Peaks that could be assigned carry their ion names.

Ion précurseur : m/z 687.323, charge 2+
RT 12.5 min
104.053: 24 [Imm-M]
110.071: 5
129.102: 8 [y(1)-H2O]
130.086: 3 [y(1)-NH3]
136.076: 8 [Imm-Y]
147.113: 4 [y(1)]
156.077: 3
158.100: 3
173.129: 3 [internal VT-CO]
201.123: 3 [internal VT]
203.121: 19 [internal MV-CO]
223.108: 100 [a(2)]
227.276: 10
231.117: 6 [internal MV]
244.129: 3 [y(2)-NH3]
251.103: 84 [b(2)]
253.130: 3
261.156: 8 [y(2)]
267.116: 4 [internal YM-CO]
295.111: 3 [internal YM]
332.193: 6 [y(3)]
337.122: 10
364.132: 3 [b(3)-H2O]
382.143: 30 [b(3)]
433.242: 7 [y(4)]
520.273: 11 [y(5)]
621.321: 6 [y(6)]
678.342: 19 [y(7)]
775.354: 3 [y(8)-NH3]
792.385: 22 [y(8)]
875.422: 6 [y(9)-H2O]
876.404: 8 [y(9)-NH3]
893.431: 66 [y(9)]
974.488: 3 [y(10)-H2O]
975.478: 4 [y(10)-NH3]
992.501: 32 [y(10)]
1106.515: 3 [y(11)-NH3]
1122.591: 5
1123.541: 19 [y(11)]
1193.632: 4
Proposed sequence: SYMVTNGTSTANK (confidence 99%)
Formula: C56H92N16O22S
Calculated mass: 1372.6293 Da
Explained intensity: 92%
Cleavages seen: 11 of 12
Residues whose order the peaks leave open: S1-Y2

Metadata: Digestion enzyme: trypsin. Acquired with HCD fragmentation.